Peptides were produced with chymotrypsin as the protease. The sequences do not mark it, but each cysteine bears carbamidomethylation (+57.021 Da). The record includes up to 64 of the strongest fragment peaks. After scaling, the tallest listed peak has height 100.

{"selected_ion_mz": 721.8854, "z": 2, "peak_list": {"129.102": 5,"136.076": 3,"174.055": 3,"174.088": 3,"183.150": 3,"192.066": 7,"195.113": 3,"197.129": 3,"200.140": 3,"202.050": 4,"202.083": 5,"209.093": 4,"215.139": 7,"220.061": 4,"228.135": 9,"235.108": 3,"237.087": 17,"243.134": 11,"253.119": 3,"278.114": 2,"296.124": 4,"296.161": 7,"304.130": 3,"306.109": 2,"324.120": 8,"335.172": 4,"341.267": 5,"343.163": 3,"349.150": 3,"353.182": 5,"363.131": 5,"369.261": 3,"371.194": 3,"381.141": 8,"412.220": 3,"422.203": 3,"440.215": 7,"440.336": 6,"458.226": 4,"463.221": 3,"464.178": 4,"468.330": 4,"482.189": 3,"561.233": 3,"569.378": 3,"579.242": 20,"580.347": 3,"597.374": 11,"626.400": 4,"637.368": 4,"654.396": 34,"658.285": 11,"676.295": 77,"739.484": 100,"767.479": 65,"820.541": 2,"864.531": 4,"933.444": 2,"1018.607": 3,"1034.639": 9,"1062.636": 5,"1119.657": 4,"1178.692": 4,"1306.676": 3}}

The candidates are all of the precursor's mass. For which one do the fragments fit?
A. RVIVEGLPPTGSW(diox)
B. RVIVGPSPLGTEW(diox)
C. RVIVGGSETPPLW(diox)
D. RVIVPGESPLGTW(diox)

A
b and y ions matched: 14 for A, 3 for B, 3 for C and 3 for D.

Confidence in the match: 0.90
Ion assignments: 237.087 (y1), 324.120 (y2), 381.141 (y3), 482.189 (y4), 579.242 (y5), 676.295 (y6), 369.261 (b3), 468.330 (b4), 597.374 (b5), 654.396 (b6), 767.479 (b7), 864.531 (b8), 1062.636 (b10), 1119.657 (b11), 306.109 (y2-H2O), 363.131 (y3-H2O), 464.178 (y4-H2O), 561.233 (y5-H2O), 658.285 (y6-H2O), 580.347 (b5-NH3), 637.368 (b6-NH3), 341.267 (a3), 440.336 (a4), 569.378 (a5), 626.400 (a6), 739.484 (a7), 1034.639 (a10), 195.113 (internal-PP), 296.161 (internal-PPT), 343.163 (internal-PTGS), 353.182 (internal-PPTG), 440.215 (internal-PPTGS)